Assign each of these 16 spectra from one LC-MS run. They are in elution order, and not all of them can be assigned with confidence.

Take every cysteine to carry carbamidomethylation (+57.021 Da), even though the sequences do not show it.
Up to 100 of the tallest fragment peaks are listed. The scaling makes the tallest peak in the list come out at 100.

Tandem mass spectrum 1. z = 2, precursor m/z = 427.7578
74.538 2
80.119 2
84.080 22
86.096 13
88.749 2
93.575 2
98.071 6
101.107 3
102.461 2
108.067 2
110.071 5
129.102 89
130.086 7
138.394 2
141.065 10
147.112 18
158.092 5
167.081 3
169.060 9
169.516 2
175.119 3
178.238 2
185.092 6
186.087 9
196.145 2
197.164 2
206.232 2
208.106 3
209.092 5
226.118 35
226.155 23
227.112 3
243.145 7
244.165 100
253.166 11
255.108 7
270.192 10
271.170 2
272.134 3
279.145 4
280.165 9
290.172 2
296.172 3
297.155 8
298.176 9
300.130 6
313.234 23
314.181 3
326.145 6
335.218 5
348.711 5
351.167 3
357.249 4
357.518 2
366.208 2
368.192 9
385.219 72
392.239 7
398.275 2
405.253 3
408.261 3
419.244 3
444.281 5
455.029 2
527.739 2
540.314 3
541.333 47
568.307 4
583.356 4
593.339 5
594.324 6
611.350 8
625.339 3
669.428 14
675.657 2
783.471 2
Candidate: ANKPSIPK (confident, 99%)
Monoisotopic mass: 853.5022 Da
Cleavages seen: 7 of 7
Fragment matches:
244.165: y2
129.102: y1-H2O
541.333: y5
226.155: y2-H2O
84.080: immonium K-NH3
147.112: y1
669.428: y6
86.096: immonium L/I
280.165: PSI-H2O internal
169.060: b2-NH3
298.176: PSI internal
186.087: b2
297.155: b3-NH3
611.350: b6
130.086: y1-NH3
392.239: y7^2
594.324: b6-NH3
444.281: y4
593.339: b6-H2O
335.218: y6^2
158.092: a2
583.356: a6
357.249: y3
101.107: immonium K
296.172: b3-H2O
419.244: precursor-NH3^2
314.181: b3
271.170: y5^2
783.471: y7

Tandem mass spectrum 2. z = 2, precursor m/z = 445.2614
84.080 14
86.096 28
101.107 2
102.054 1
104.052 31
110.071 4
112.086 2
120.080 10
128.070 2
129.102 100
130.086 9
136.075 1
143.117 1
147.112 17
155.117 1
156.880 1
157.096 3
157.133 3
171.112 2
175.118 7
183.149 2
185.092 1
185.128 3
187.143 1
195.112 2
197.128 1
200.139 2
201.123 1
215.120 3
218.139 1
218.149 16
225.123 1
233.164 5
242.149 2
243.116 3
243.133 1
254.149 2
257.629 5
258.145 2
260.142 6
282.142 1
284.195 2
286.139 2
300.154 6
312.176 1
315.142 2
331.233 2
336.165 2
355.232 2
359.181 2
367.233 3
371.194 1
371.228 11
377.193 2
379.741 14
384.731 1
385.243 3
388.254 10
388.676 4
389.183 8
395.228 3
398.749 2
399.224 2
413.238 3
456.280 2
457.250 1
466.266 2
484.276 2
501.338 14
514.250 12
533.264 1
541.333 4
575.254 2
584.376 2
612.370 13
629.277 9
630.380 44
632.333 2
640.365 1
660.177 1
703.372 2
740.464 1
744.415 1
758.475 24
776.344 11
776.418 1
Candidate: MKELGLAK (confident, 99%)
Monoisotopic mass: 888.5103 Da
Cleavages seen: 7 of 7
Fragment matches:
129.102: y1-H2O
630.380: y6
104.052: immonium M
86.096: immonium L/I
758.475: y7
147.112: y1
218.149: y2
84.080: immonium K-NH3
501.338: y5
379.741: y7^2
612.370: y6-H2O
371.228: y4-NH3
388.254: y4
130.086: y1-NH3
389.183: b3
300.154: ELG internal
260.142: b2
185.128: LA internal
157.133: LA-CO internal
243.116: b2-NH3
413.238: ELGL internal
284.195: LGL internal
331.233: y3
200.139: y2-H2O
101.107: immonium K
355.232: LGLA internal
171.112: LG internal
242.149: GLA internal
258.145: KE internal
143.117: LG-CO internal
282.142: ELG-H2O internal
740.464: y7-H2O
201.123: y2-NH3
102.054: immonium E
225.123: EL-H2O internal
243.133: EL internal

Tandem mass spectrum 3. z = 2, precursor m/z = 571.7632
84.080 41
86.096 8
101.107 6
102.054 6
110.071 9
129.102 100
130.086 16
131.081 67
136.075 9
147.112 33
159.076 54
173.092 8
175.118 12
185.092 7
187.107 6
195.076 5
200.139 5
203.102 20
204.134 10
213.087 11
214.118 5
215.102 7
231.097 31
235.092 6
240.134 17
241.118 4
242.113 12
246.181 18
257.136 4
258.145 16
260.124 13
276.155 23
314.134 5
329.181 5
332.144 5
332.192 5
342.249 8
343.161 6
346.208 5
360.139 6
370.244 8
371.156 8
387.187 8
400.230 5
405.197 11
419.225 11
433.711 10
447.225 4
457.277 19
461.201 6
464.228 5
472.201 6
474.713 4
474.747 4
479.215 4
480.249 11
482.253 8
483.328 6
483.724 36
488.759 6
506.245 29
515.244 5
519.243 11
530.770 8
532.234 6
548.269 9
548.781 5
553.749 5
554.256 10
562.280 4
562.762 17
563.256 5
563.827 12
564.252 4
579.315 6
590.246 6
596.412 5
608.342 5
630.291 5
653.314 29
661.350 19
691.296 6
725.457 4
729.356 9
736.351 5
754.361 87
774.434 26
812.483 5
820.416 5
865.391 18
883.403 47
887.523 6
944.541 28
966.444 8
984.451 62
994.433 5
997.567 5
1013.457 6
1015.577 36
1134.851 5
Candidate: SATETFTEEK (confident, 99%)
Monoisotopic mass: 1141.5139 Da
Cleavages seen: 8 of 9
Fragment matches:
129.102: y1-H2O
754.361: y6
131.081: a2
984.451: y8
159.076: b2
883.403: y7
84.080: immonium K-NH3
483.724: y8-H2O^2
147.112: y1
231.097: TE internal
506.245: y4
653.314: y5
276.155: y2
203.102: TE-CO internal
865.391: y7-H2O
562.762: precursor-H2O^2
130.086: y1-NH3
258.145: y2-H2O
260.124: b3
242.113: b3-H2O
519.243: y9-H2O^2
213.087: TE-H2O internal
405.197: y3
966.444: y8-H2O
173.092: AT internal
371.156: b4-H2O
387.187: y3-H2O
360.139: TEE internal
101.107: immonium K
102.054: immonium E
472.201: b5-H2O
314.134: TET-H2O internal
332.144: TET internal
736.351: y6-H2O
479.215: TETF internal
Apparently also in the isolation window: KAGIILESQGK (2+), giving b2 200.139, y2 204.134, y3 332.192, b4 370.244, y4 419.225, b5 483.328, y5 548.269, b6 596.412, y6 661.350, b7 725.457, y7 774.434, b8 812.483, y8 887.523, y9 944.541, b10 997.567, y10 1015.577

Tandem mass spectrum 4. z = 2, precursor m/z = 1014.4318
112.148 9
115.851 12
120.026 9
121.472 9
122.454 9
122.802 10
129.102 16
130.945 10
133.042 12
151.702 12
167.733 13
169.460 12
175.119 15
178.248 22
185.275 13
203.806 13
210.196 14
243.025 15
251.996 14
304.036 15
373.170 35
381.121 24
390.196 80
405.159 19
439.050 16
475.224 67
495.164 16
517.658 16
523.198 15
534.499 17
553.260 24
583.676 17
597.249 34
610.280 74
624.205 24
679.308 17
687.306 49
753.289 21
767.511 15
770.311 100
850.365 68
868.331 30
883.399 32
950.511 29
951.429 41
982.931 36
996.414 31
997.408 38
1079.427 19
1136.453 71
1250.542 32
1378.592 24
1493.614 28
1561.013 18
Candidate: SAM[+15.9949]TKDELGNDYPDNGER (probable, 90%)
Monoisotopic mass: 2026.8538 Da
Cleavages seen: 8 of 17
Fragment matches:
1136.453: y10
850.365: y7
475.224: y4
687.306: y6
373.170: KDE internal
1493.614: y13
1378.592: y12
1079.427: y9
175.119: y1

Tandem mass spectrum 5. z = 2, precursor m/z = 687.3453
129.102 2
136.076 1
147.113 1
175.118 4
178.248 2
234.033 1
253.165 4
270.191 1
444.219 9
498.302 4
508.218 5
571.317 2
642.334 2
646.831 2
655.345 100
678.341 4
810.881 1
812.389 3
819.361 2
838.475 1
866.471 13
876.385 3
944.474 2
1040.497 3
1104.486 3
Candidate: LRVEGPVDM[+15.9949]GER (probable, 90%)
Monoisotopic mass: 1372.6769 Da
Cleavages seen: 5 of 11
Fragment matches:
655.345: precursor-CH4SO^2
866.471: b8
444.219: y4-CH4SO
508.218: y4
253.165: b2-NH3
175.118: y1
498.302: b4
678.341: precursor-H2O^2
876.385: y8
812.389: y8-CH4SO
1104.486: y10
1040.497: y10-CH4SO
819.361: y7
838.475: a8
270.191: b2

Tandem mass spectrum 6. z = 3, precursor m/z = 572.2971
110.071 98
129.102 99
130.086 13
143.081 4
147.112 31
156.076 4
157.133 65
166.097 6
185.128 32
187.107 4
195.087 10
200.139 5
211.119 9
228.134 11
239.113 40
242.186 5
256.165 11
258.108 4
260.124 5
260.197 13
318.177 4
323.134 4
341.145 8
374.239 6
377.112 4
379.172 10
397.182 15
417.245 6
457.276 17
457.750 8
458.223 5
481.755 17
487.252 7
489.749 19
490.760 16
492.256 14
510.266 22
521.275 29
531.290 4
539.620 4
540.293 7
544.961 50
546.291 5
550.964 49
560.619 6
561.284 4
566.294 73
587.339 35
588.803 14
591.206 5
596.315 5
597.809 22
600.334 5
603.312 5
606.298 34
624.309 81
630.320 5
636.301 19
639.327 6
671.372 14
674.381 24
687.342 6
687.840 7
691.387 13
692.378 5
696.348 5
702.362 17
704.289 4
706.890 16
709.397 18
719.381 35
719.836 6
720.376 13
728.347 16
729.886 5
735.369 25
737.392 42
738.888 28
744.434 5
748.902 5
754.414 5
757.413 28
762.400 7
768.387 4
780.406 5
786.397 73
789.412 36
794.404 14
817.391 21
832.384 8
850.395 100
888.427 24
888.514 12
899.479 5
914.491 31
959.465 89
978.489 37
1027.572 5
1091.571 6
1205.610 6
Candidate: HTGTLNIKDVDM[+15.9949]NIK (confident, 99%)
Monoisotopic mass: 1713.8720 Da
Cleavages seen: 13 of 14
Fragment matches:
850.395: y7
129.102: y1-H2O
110.071: immonium H
624.309: b6
786.397: y7-CH4SO
566.294: precursor-H2O^3
550.964: precursor-CH4SO^3
737.392: b7
239.113: b2
978.489: y8
789.412: y14^2
719.381: b7-H2O
606.298: b6-H2O
914.491: y8-CH4SO
147.112: y1
521.275: y4
738.888: y13^2
757.413: y14-CH4SO^2
735.369: y6
597.809: b11^2
510.266: b5
636.301: y5
489.749: y8^2
709.397: a7
481.755: b9-H2O^2
457.276: y4-CH4SO
706.890: y13-CH4SO^2
490.760: b9^2
728.347: b13^2
397.182: b4
671.372: y6-CH4SO
492.256: b5-H2O
588.803: b11-H2O^2
130.086: y1-NH3
260.197: y2
228.134: LN internal
379.172: b4-H2O
211.119: a2
832.384: y7-H2O
457.750: y8-CH4SO^2
540.293: b10^2
1091.571: y9
719.836: b13-NH3^2
374.239: y3
1205.610: y10
596.315: a6
260.124: TGT internal
546.291: y9^2
1027.572: y9-CH4SO
200.139: LN-CO internal
603.312: y10^2
780.406: y14-H2O^2
242.186: y2-H2O
729.886: y13-H2O^2
458.223: KDVD internal
377.112: DM[+15.9949]N internal
531.290: b10-H2O^2

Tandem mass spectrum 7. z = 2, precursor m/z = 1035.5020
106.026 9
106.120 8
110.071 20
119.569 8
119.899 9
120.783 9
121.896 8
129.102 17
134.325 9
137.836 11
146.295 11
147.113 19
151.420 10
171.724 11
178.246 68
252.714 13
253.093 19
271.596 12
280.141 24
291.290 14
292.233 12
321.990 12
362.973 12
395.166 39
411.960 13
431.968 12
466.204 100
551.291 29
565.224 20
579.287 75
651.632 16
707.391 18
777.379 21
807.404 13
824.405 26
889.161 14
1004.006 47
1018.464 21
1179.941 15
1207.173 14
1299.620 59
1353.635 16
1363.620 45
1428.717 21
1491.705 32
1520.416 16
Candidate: AAHDAIKPM[+15.9949]CEIQEELAK (probable, 90%)
Monoisotopic mass: 2068.9922 Da
Cleavages seen: 7 of 17
Fragment matches:
466.204: b5
579.287: b6
1299.620: y11-CH4SO
1363.620: y11
395.166: b4
1491.705: y12
551.291: a6
280.141: b3
110.071: immonium H
147.113: y1
129.102: y1-H2O
1353.635: b12

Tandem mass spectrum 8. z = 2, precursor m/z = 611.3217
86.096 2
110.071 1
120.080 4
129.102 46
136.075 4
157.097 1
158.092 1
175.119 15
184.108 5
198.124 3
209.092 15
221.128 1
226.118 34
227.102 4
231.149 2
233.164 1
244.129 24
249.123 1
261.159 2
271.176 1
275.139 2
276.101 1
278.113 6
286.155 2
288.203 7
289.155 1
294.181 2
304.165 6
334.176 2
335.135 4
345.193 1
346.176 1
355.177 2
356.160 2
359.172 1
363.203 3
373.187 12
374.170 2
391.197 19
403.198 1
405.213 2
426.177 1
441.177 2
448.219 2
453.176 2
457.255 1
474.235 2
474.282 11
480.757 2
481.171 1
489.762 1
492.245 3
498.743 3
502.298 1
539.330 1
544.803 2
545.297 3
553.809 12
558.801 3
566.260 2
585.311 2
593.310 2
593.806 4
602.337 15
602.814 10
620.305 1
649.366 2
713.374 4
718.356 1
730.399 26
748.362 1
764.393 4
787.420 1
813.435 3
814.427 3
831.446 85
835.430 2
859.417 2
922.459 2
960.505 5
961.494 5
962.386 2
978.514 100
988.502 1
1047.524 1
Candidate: DKFTQQWLR (confident, 99%)
Monoisotopic mass: 1220.6302 Da
Cleavages seen: 8 of 8
Fragment matches:
978.514: y7
831.446: y6
226.118: b2-H2O
730.399: y5
244.129: b2
391.197: b3
175.119: y1
602.337: y4
553.809: y8^2
373.187: b3-H2O
474.282: y3
602.814: precursor-NH3^2
288.203: y2
961.494: y7-NH3
960.505: y7-H2O
120.080: immonium F
227.102: b2-NH3
713.374: y5-NH3
363.203: a3
492.245: b4
814.427: y6-NH3
545.297: y8-NH3^2
813.435: y6-H2O
86.096: immonium L/I
585.311: y4-NH3
474.235: b4-H2O
480.757: y7-H2O^2
374.170: b3-NH3
544.803: y8-H2O^2
620.305: b5
457.255: y3-NH3
489.762: y7^2
221.128: FT-CO internal
158.092: y1-NH3
249.123: FT internal
271.176: y2-NH3
1047.524: b8
748.362: b6
Apparently also in the isolation window: ADNSADFVIDR (2+), giving y4 502.298, y5 649.366, y6 764.393, y7 835.430, y8 922.459

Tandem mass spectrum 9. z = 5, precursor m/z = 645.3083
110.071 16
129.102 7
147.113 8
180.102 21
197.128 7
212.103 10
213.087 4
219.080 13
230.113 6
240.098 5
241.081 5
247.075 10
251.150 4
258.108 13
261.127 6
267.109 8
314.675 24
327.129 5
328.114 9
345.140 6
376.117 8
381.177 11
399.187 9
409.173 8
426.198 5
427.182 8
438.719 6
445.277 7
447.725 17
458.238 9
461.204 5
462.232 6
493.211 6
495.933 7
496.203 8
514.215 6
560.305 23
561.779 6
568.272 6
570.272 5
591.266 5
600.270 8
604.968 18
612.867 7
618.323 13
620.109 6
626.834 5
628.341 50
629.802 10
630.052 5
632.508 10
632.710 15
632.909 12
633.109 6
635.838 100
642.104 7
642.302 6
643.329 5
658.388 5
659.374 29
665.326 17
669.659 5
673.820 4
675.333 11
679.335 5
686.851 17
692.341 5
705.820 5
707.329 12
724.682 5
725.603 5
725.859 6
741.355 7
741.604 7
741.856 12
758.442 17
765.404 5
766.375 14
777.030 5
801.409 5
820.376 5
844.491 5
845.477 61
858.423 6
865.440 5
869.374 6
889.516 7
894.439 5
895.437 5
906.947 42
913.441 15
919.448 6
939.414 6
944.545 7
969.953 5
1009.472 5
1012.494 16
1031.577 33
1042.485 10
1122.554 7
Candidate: LM[+15.9949]ATHHPFTM[+15.9949]PNPDDLHLLDEHPEQVR (confident, 99%)
Monoisotopic mass: 3221.5023 Da
Cleavages seen: 14 of 26
Fragment matches:
628.341: y5
906.947: y15^2
314.675: y5^2
604.968: y15^3
447.725: y7^2
686.851: y11^2
1012.494: y17^2
110.071: immonium H
632.710: precursor-CH4SO^5+i
618.323: y10^2
632.909: precursor-CH4SO^5+2i
707.329: b6
675.333: y17^3
632.508: precursor-CH4SO^5
458.238: y11^3
328.114: PDD internal
600.270: b10^2
495.933: y12^3
197.128: b2-CH4SO
1122.554: y9
869.374: b15^2
561.779: y9^2
261.127: b2
493.211: PFTM[+15.9949] internal
438.719: y7-H2O^2
858.423: y14^2
633.109: precursor-CH4SO^5+3i
895.437: y7+i
643.329: b6-CH4SO
570.272: b5
705.820: b12^2
894.439: y7
327.129: NPD internal
679.335: a6
765.404: y6
777.030: b20^3
591.266: b10-H2O^2
1009.472: y8
Apparently also in the isolation window: DMEFTPNGSYK (2+), giving y1 147.113, b2 247.075, b3 376.117, y5 568.272, y6 665.326, y7 766.375, y8 913.441, y9 1042.485

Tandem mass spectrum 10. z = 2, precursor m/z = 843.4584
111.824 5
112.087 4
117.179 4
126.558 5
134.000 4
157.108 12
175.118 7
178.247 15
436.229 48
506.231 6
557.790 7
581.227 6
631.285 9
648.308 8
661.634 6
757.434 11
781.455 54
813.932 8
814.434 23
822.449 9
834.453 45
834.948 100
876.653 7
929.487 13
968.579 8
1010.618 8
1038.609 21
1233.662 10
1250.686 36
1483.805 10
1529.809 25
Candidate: RPYIVQPLAPDNFR (probable, 90%)
Monoisotopic mass: 1684.9049 Da
Cleavages seen: 5 of 13
Fragment matches:
834.948: precursor-NH3^2
436.229: y3
834.453: precursor-H2O^2
1250.686: b11
1529.809: y13
1038.609: b9
929.487: y8
157.108: y1-H2O
757.434: b6
1233.662: b11-NH3
631.285: y5-NH3
1010.618: a9
648.308: y5
175.118: y1
112.087: immonium R-NH3

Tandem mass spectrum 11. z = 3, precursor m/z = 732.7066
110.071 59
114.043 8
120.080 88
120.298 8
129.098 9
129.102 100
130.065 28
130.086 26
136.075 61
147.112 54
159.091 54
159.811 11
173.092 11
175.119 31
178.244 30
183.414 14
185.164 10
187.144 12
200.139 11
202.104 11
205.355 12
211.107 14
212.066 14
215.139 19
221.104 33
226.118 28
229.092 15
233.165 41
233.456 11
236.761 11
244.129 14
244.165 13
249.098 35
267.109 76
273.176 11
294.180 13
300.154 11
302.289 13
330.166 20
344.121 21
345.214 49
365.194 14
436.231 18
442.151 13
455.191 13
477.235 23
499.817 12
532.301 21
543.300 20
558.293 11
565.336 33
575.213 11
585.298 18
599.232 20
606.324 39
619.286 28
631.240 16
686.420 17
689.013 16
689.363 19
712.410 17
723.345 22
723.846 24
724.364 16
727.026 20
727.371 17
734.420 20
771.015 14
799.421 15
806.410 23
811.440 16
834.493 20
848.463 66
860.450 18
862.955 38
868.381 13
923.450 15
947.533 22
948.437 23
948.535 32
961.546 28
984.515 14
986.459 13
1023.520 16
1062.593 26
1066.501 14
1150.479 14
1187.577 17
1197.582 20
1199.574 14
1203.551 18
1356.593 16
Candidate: NNDKISFEWTINKGGFPTK (confident, 99%)
Monoisotopic mass: 2195.1011 Da
Cleavages seen: 13 of 18
Fragment matches:
129.102: y1-H2O
120.080: immonium F
848.463: y8
159.091: immonium W
147.112: y1
345.214: y3
606.324: y6
862.955: y15^2
961.546: y9
130.086: y1-NH3
1062.593: y10
723.846: b12-NH3^2+i
948.437: b8
477.235: ISFE internal
806.410: y14^2
723.345: b12-NH3^2
344.121: b3
727.026: precursor-NH3^3
734.420: y7
689.363: y12^2
585.298: b5
229.092: b2
984.515: y17^2
212.066: b2-NH3
455.191: b4-NH3

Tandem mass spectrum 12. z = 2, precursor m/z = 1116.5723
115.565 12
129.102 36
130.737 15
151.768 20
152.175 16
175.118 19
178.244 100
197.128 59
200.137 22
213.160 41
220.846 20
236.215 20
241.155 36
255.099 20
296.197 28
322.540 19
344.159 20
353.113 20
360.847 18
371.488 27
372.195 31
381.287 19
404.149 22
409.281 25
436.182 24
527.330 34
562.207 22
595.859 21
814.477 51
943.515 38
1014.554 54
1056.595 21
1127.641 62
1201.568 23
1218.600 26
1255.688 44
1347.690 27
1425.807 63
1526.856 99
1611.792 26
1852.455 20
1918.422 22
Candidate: EYEQGVTGLQIAESISPALAR (probable, 90%)
Monoisotopic mass: 2231.1434 Da
Cleavages seen: 9 of 20
Fragment matches:
1526.856: y15
1425.807: y14
1127.641: y11
1014.554: y10
814.477: y8
1255.688: y12
943.515: y9
527.330: y5
1218.600: b11
1201.568: b11-NH3
404.149: b3-H2O
175.118: y1

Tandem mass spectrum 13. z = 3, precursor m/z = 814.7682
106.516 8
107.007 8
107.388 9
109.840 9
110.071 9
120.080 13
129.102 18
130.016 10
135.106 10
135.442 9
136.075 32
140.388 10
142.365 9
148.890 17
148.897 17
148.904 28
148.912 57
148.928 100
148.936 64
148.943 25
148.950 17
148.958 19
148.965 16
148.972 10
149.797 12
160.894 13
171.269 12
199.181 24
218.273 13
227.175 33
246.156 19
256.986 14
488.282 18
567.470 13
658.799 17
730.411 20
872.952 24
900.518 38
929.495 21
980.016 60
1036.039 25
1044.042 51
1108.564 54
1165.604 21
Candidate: LLEQTLDERLEMAGIEIIEAR (probable, 90%)
Monoisotopic mass: 2441.2836 Da
Cleavages seen: 9 of 20
Fragment matches:
980.016: y17^2
1108.564: y19^2
1044.042: y18^2
900.518: y8
227.175: b2
199.181: a2
872.952: y15^2
929.495: y16^2
730.411: y6
246.156: y2
488.282: y4

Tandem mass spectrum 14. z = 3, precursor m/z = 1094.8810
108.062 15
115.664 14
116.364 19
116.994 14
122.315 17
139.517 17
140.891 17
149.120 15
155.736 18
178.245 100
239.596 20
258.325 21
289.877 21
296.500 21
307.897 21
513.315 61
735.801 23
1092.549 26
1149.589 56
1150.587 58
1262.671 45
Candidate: GATVQQQEDKVYAEMQTLLGSYSELPQLR (possible, 60%); alternatively another sequence or form (possible, 40%)
Fragment matches:
513.315: y4
1150.587: y10+i
1149.589: y10
1262.671: y11
1092.549: y9

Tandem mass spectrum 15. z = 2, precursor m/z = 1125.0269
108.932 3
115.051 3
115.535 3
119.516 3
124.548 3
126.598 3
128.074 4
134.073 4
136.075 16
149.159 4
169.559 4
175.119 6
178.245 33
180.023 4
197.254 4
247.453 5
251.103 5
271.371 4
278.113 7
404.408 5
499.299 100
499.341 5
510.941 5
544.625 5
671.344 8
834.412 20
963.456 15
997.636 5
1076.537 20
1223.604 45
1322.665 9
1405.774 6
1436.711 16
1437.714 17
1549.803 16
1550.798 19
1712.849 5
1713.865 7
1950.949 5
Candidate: GDYNSYLNVFLEYGDPLNR (confident, 99%)
Monoisotopic mass: 2248.0437 Da
Cleavages seen: 11 of 18
Fragment matches:
499.299: y4
1223.604: y10
1076.537: y9
834.412: y7
1550.798: y13+i
1437.714: y12+i
136.075: immonium Y
1436.711: y12
1549.803: y13
963.456: y8
1322.665: y11
671.344: y6
1713.865: y14+i
278.113: YN internal
175.119: y1
1712.849: y14
251.103: SY internal

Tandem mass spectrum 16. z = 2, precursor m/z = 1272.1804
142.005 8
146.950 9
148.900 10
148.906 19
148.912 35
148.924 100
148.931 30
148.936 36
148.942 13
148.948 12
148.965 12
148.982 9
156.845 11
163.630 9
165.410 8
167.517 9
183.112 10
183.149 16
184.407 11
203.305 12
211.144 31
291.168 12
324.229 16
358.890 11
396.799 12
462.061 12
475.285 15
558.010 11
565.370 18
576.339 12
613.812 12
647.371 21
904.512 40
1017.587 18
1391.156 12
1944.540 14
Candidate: IPILQVDGFEADDIIGTVATLAGSK (probable, 90%)
Monoisotopic mass: 2542.3530 Da
Cleavages seen: 9 of 24
Fragment matches:
904.512: y10
211.144: b2
647.371: y7
565.370: b5
1017.587: y11
183.149: a2
324.229: b3
475.285: y5
291.168: y3
576.339: y6

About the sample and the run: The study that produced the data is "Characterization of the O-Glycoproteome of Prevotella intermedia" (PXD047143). The sample was taken from Prevotella intermedia ATCC 25611 = DSM 20706. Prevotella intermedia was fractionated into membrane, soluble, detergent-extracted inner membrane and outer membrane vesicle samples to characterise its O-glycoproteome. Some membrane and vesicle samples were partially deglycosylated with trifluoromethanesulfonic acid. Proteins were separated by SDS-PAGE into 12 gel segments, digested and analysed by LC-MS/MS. Experimental condition: strain: ATCC 25611. Enzyme: trypsin. Spectrometer: Orbitrap Fusion Lumos.